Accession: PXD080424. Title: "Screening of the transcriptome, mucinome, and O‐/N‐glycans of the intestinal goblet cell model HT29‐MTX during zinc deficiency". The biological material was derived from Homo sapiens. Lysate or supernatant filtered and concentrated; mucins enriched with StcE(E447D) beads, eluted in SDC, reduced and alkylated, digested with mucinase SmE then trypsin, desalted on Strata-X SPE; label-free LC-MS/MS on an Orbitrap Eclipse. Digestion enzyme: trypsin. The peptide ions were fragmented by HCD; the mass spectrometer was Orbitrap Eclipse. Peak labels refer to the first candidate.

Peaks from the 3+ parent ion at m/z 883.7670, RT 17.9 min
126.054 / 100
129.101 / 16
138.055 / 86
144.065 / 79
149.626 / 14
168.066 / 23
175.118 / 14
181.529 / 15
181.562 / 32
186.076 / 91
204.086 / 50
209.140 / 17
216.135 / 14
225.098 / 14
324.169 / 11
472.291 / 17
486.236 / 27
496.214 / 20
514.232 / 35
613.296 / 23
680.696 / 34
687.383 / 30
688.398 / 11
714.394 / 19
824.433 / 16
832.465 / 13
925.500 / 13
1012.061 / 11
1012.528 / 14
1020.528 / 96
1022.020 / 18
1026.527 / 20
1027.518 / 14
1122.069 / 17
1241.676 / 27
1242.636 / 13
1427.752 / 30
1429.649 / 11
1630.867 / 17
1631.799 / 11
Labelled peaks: 175.12 [y1]; 472.29 [y4]; 687.38 [y6]; 824.43 [y7]; 925.50 [y8]; 1026.53 [y9]; 1241.68 [y11]; 1427.75 [y13]; 714.39 [y13(2+)]; 514.23 [b5]; 613.30 [b6]; 496.21 [b5-18]; 486.24 [a5]; 138.06 [ox HexNAc fragment]; 144.07 [ox HexNAc fragment]; 168.07 [ox HexNAc-2H2O]; 186.08 [ox HexNAc-H2O]; 204.09 [ox HexNAc]; 680.70 [Y0(3+)]; 1020.53 [Y0(2+)]; 1122.07 [Y1(2+)]; 216.14 [SK internal]; 225.10 [SH internal]; 324.17 [SHV internal]
ID: TSTSHVSVSKTTHSQPVTR plus O-linked sugar of composition HexNAc3 (+609.238 Da), site not determined (confidence 90%)